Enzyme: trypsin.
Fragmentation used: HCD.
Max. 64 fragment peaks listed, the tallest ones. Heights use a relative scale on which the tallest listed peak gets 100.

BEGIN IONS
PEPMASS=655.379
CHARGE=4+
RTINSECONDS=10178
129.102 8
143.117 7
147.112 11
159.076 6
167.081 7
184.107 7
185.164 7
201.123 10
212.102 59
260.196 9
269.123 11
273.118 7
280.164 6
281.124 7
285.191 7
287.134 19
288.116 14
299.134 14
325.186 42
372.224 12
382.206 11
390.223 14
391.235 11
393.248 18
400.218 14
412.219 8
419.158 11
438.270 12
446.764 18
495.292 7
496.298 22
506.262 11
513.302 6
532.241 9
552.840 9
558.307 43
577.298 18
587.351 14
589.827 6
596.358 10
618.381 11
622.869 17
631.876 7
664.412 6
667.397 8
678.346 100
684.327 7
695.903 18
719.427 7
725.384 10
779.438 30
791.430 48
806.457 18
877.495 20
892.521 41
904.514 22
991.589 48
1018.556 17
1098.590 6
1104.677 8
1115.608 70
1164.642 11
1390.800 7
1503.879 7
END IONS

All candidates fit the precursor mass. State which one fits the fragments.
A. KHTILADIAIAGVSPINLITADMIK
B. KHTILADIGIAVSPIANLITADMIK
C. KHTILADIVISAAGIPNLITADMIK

KHTILADIVISAAGIPNLITADMIK, candidate C.

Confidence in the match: 99%
Fragment assignments: 147.112 (y1), 260.196 (y2), 391.235 (y3), 506.262 (y4), 577.298 (y5), 678.346 (y6), 791.430 (y7), 904.514 (y8), 1018.556 (y9), 1115.608 (y10), 558.307 (y10++), 184.107 (b3++), 664.412 (b6), 779.438 (b7), 390.223 (b7++), 892.521 (b8), 446.764 (b8++), 991.589 (b9), 496.298 (b9++), 1104.677 (b10), 552.840 (b10++), 596.358 (b11++), 631.876 (b12++), 667.397 (b13++), 1390.800 (b14), 695.903 (b14++), 1503.879 (b15), 129.102 (y1-H2O), 1098.590 (y10-NH3), 587.351 (b11-H2O++), 622.869 (b12-H2O++), 159.076 (internal-SA), 201.123 (internal-IS), 212.102 (internal-PN), 287.134 (internal-SAAG), 288.116 (internal-TAD), 325.186 (internal-IPN), 382.206 (internal-GIPN), 419.158 (internal-TADM), 438.270 (internal-IPNL)